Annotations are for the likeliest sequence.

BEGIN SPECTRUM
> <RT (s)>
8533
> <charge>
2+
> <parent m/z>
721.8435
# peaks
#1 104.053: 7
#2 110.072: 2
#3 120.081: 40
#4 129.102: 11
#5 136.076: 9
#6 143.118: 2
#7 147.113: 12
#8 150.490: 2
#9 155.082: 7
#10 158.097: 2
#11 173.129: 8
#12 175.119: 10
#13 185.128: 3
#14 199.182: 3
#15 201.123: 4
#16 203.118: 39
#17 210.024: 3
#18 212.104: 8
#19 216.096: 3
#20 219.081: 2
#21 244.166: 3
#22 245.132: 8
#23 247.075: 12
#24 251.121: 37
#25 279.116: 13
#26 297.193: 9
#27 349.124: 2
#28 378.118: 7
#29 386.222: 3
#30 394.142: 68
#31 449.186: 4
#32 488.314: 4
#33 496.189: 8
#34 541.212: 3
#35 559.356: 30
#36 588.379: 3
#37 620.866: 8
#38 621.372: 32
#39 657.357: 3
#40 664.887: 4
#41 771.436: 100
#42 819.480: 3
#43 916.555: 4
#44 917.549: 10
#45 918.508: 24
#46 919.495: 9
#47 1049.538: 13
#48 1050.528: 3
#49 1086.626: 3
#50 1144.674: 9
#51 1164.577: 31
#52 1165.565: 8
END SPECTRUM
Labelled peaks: imm M 104.053 | imm F 120.081 | int(SL-CO) 173.129 | y1 175.119 | int(SL) 201.123 | int(MD-CO) 219.081 | int(MD) 247.075 | a2 251.121 | b2 279.116 | int(MDM) 378.118 | y7 2+ 386.222 | b3 394.142 | y4 488.314 | y5 559.356 | y6-NH3 657.357 | y7 771.436 | y8 918.508 | y9 1049.538 | y10 1164.577
Leading candidate: FMDMFPDASLIR
Assignment confidence: 0.99
Formula: C65H99N15O18S2; Precursor error: -0.7 ppm; Share of listed intensity explained: 63%; Cleavages seen: 7 of 11; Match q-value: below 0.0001

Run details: Source species: Homo sapiens. The sample: strain: U2OS; material: cells. The enzyme used for digestion was trypsin. Recorded on Q Exactive.